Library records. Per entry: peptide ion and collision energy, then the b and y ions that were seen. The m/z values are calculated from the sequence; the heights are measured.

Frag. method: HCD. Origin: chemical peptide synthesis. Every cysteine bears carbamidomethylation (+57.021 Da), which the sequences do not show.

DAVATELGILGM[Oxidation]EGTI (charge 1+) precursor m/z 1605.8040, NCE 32
286.140 30 b3
357.177 26 b4
419.214 11 y4
458.225 25 b5
566.249 7 y5
587.267 55 b6
623.271 14 y6
700.351 31 b7
736.355 28 y7
757.373 100 b8
849.439 7 y8
870.457 33 b9
906.460 12 y9

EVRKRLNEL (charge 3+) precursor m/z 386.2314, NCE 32
132.102 54 y1
229.118 3 b2
335.211 18 b5^2+
385.219 5 b3
386.737 5 y6^2+
391.753 8 b6^2+
448.775 100 b7^2+
464.788 5 y7^2+
513.296 69 b8^2+

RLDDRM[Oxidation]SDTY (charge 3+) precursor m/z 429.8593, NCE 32
182.081 51 y1
270.192 2 b2
283.129 5 y2
328.677 10 b5^2+
385.219 22 b3
402.195 7 b6^2+
445.711 7 b7^2+
500.246 18 b4
503.225 100 b8^2+
553.748 15 b9^2+

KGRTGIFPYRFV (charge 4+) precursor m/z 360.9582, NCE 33
118.086 4 y1
250.651 21 b5^2+
265.155 11 y2
307.193 100 b6^2+
341.190 23 y5^2+
342.225 4 b3
380.727 57 b7^2+
392.893 5 b10^3+
419.236 1 y10^3+
421.256 69 y3
429.253 5 b8^2+
443.272 1 b4
500.294 18 b5
510.785 3 b9^2+
584.319 81 y4
588.835 1 b10^2+
613.378 21 b6
681.372 56 y5
760.446 3 b7

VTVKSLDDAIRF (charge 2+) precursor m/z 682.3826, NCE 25
166.086 6 y1
201.123 29 b2
300.192 5 b3
322.187 13 y2
428.287 16 b4
435.271 4 y3
506.309 33 y4
515.319 14 b5
532.790 87 y9^2+
582.325 87 y10^2+
599.843 37 b11^2+
621.336 39 y5
628.403 8 b6
632.848 53 y11^2+
736.362 25 y6
743.430 20 b7
849.446 24 y7
858.457 12 b8
929.494 2 b9
936.479 100 y8
1042.578 3 b10
1064.573 29 y9
1163.642 12 y10
1264.690 1 y11

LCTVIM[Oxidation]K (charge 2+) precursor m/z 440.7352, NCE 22
147.113 5 y1
274.122 47 b2
294.148 7 y2
375.170 3 b3
384.193 21 y6^2+
407.232 10 y3
474.238 3 b4
506.301 11 y4
587.322 1 b5
607.348 100 y5
734.358 2 b6
767.379 35 y6

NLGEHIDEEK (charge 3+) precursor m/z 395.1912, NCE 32
147.113 75 y1
228.134 10 b2
276.155 59 y2
317.158 7 y5^2+
385.688 80 y6^2+
405.198 25 y3
450.209 10 y7^2+
478.720 57 y8^2+
520.225 100 y4
535.262 7 y9^2+
633.309 58 y5
770.368 20 y6
899.411 1 y7
956.432 4 y8

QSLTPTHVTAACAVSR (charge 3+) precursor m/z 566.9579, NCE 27
216.098 16 b2
262.151 2 y2
296.647 3 y5^2+
329.182 2 b3
361.219 7 y3
418.208 2 y8^2+
432.257 11 y4
536.272 19 y10^2+
586.796 8 y11^2+
592.287 18 y5
635.322 100 y12^2+
663.324 16 y6
685.846 46 y13^2+
719.361 3 b14^2+
734.361 20 y7
742.388 37 y14^2+
785.904 17 y15^2+
835.409 49 y8
934.477 20 y9

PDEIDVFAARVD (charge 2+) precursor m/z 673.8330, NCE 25
134.045 1 y1
213.087 39 b2
233.113 5 y2
342.130 81 b3
389.214 13 y3
389.216 13 y7^2+
455.214 47 b4
460.251 21 y4
531.289 40 y5
557.780 37 b10^2+
567.793 1 y10^2+
570.241 49 b5
607.314 38 b11^2+
669.309 31 b6
678.357 100 y6
777.425 36 y7
816.377 9 b7
887.415 5 b8
892.452 81 y8
958.452 3 b9
1005.536 25 y9
1114.553 2 b10
1134.579 20 y10
1249.606 14 y11